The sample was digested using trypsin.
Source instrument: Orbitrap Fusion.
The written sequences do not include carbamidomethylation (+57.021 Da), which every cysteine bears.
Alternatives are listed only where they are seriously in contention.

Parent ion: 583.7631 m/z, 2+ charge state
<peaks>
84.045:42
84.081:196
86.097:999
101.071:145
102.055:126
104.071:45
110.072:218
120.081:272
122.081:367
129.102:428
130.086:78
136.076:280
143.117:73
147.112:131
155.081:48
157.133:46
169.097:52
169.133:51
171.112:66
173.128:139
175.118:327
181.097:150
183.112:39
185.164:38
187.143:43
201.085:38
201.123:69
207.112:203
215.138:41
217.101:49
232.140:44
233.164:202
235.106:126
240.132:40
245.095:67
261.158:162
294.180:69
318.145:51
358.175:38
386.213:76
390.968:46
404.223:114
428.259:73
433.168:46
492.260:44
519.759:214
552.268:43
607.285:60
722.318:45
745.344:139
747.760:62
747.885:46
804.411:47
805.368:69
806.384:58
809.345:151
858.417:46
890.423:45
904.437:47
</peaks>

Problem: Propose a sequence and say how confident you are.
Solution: M[+15.9949]PISDDLM[+15.9949]GR (high)

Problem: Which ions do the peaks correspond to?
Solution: 86.10 imm. L/I | 175.12 y1 | 181.10 b2-64 | 217.10 a2 | 232.14 y2 | 245.10 b2 | 294.18 b3-64 | 318.15 LM[+15.9949]G internal | 358.18 b3 | 428.26 y4-64 | 492.26 y4 | 607.29 y5 | 722.32 y6 | 745.34 y7-64 | 809.35 y7

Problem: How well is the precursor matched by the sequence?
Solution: Compared with the calculated m/z (583.7626), the error amounts to +0.8 ppm.

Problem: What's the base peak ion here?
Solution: mz=86.097; ion=imm. L/I; description=the immonium ion of leucine or isoleucine

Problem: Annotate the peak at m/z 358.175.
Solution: The signal at m/z 358.175 corresponds to b3, namely the first 3 residues (MPI), charge 1+.